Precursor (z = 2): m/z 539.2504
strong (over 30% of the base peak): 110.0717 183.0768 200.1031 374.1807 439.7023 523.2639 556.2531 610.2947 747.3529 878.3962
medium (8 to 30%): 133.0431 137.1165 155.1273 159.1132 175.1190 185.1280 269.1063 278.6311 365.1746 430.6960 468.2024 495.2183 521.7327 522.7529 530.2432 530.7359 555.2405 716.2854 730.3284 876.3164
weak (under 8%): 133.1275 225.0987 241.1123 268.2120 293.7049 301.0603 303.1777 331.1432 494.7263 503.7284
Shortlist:
- AQMHSGYQR (99%)
Modified residues: none | Molecular formula: C44H68N16O14S | Error: +3.8 ppm | Backbone bonds with an ion: 7 of 8 | Source protein: RNA-binding protein 14 (RBM14, Q96PK6) | Protein positions: 659-667 | Neutral mass: 1076.486 Da
Peaks accounted for: immonium H 110.07, y1 175.12, b2-NH3 183.08, b2 200.10, internal HS 225.10, internal MH-CO 241.11, internal MH 269.11, y2 303.18, b3 331.14, y6-H2O^2 365.17, y6^2 374.18, y7-H2O^2 430.70, y7^2 439.70, b4 468.20, y8-H2O^2 494.73, y8-NH3^2 495.22, y8^2 503.73, y4 523.26, prec-H2O^2 530.24, prec-NH3^2 530.74, b5 555.24, y5 610.29, y6-NH3 730.33, y6 747.35, y7 878.40

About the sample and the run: The sample analysed here came from Homo sapiens. Fragmentation technique: HCD.